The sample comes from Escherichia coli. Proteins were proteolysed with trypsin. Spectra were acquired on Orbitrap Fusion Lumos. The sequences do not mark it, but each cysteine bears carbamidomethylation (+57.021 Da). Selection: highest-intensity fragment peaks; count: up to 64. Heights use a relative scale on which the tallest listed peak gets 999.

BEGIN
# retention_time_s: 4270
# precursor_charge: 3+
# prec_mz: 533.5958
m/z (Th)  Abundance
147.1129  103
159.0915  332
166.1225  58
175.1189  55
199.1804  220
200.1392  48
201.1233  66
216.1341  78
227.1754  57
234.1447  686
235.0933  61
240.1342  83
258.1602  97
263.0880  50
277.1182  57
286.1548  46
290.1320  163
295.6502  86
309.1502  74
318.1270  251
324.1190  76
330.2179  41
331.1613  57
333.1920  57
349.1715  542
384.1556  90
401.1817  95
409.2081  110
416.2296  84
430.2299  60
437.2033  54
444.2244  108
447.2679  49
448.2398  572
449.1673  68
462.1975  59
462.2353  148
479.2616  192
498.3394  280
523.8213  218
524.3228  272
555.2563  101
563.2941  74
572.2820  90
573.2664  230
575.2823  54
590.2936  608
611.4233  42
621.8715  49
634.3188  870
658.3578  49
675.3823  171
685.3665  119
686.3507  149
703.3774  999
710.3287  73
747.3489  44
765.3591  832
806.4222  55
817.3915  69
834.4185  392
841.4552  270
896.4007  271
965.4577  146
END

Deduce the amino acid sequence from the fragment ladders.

A neutral mass of 1597.766 Da follows from the precursor at m/z 533.5958 with charge 3+.

y ladder, read from the C-terminal end, beginning with water plus a proton (19.018):
y1 147.1129: +128.0951 = K
y2 234.1447: +87.0318 = S
y3 349.1715: +115.0268 = D
y4 448.2398: +99.0683 = V
y5 634.3188: +186.0790 = W
y6 765.3591: +131.0403 = M
y7 896.4007: +131.0416 = M
From the final y ion to the full peptide (MH+): 702.37 = a gap (residues unknown)

b ions, from the N-terminus, starting at a proton (1.007):
b? 333.1920: +332.1847 = a gap (residues unknown)
b? 462.2353: +129.0433 = E
b? 590.2936: +128.0583 = Q
b? 703.3774: +113.0838 = L/I
b? 834.4185: +131.0411 = M
b? 965.4577: +131.0392 = M

These singly charged ions give only part of the sequence: [332.1847 Da]EQLMMWVDSK. I and L are not distinguished.

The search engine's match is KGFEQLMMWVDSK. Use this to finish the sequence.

The gap of 332.1847 is KGF, calculated 332.185.
Whole peptide: calculated 1597.763 Da, measured 1597.766.

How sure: confident
Assigned peaks: 147.1129 -> y_1, 159.0915 -> imm W, 216.1341 -> y_2-H2O, 234.1447 -> y_2, 235.0933 -> internal MM-CO, 258.1602 -> internal WV-CO, 263.0880 -> internal MM, 277.1182 -> internal FE, 286.1548 -> internal WV, 290.1320 -> internal MW-CO, 295.6502 -> b_5^2, 309.1502 -> y_5-NH3^2, 318.1270 -> internal MW, 331.1613 -> y_3-H2O, 333.1920 -> b_3, 349.1715 -> y_3, 401.1817 -> internal WVD, 430.2299 -> y_4-H2O, 444.2244 -> b_4-H2O, 448.2398 -> y_4, 449.1673 -> internal MMW, 462.1975 -> internal GFEQ, 462.2353 -> b_4, 572.2820 -> b_5-H2O, 573.2664 -> b_5-NH3, 590.2936 -> b_5, 634.3188 -> y_5, 675.3823 -> a_6, 685.3665 -> b_6-H2O, 686.3507 -> b_6-NH3, 703.3774 -> b_6, 747.3489 -> y_6-H2O, 765.3591 -> y_6, 806.4222 -> a_7, 817.3915 -> b_7-NH3, 834.4185 -> b_7, 896.4007 -> y_7, 965.4577 -> b_8